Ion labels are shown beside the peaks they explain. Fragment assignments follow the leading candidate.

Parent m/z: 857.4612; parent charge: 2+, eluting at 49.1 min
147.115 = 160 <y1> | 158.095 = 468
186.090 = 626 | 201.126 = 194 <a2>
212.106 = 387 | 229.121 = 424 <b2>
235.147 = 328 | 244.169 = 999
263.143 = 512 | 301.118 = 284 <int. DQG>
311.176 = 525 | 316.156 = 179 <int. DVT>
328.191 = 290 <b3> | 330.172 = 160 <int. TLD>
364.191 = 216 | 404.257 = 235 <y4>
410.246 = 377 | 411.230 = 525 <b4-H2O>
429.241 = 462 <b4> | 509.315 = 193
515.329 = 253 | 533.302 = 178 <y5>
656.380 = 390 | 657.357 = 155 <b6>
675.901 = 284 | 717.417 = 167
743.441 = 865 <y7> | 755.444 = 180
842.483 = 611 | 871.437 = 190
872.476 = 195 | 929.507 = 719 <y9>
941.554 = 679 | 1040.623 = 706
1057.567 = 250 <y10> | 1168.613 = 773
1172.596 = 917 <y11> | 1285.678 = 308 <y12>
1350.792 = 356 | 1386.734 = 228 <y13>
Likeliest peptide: IDVTLDQGEPIEASVK
ID confidence: 99%
PTMs: none | Calculated mass: 1712.8832 Da | Precursor error: +14.3 ppm | Bond coverage: 10 of 15

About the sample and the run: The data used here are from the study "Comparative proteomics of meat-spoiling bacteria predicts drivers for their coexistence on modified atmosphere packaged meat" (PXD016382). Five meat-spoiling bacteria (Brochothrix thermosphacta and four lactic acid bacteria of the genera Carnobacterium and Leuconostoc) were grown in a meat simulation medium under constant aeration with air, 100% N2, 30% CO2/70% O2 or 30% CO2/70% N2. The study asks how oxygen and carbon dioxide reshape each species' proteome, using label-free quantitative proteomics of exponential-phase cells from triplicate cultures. The sample: material: bacterial cells; medium: meat simulation medium; time: exponential growth phase. The protease here was trypsin. Recorded with HCD fragmentation (instrument: Q Exactive HF-X).